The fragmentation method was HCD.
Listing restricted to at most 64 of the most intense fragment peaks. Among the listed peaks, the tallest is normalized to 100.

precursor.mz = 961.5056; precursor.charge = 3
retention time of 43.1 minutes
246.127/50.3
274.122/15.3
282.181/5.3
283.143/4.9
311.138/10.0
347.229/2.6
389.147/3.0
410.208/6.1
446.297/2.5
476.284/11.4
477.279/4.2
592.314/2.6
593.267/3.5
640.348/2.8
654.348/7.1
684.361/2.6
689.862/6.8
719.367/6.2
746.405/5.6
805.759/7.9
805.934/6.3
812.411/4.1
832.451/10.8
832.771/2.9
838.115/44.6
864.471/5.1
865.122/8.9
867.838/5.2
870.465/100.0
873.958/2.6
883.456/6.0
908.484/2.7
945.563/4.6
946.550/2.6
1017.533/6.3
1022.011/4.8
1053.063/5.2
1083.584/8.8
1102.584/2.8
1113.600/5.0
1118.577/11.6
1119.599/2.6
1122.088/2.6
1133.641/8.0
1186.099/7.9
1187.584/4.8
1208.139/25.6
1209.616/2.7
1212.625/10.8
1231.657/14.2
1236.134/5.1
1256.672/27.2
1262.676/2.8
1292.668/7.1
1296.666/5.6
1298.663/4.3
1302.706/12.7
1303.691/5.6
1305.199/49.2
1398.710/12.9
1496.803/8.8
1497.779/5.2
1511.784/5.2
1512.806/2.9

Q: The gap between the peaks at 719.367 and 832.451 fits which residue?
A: gap=113.084; residue=leucine or isoleucine (L/I); residue mass=113.084

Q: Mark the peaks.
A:
246.127 → a2
274.122 → b2
476.284 → y4
719.367 → y6
832.451 → y7
838.115 → y24³⁺
870.465 → y25³⁺
873.958 → y16²⁺
1017.533 → y9
1053.063 → y20²⁺
1102.584 → y21²⁺
1118.577 → y10
1208.139 → y23²⁺
1231.657 → y11
1256.672 → y24²⁺
1296.666 → y25-NH3²⁺
1302.706 → y12
1305.199 → y25²⁺
1496.803 → y14

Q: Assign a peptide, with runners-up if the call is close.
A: C[Carbamidomethyl]IPPPNVTGSLHLGHALTNAIQDSLTR (very high, 99%)